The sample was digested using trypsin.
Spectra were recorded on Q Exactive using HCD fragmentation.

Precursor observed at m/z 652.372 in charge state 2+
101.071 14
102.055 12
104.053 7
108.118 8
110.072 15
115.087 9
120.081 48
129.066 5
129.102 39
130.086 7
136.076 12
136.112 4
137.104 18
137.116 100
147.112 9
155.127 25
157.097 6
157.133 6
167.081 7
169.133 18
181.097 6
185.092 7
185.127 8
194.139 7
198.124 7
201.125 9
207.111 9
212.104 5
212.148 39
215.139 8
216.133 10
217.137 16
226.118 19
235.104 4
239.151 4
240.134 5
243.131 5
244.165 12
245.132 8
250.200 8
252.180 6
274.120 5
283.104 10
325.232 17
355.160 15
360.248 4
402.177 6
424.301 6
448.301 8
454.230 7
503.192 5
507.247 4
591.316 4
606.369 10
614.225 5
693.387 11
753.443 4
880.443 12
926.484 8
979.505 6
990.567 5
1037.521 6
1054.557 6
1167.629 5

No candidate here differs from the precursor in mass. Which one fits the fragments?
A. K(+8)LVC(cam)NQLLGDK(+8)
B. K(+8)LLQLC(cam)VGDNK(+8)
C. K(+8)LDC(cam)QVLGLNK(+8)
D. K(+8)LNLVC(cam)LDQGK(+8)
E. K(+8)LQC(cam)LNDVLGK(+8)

Option E.

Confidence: 0.99
Annotation: 101.07 Q immonium, 137.12 y1-H2O, 155.13 y1, 194.14 y2-H2O, 212.15 y2, 250.20 b2, 325.23 y3, 360.25 b3-H2O, 424.30 y4, 880.44 b7, 926.48 y8, 979.51 b8, 1037.52 y9-NH3, 1167.63 y10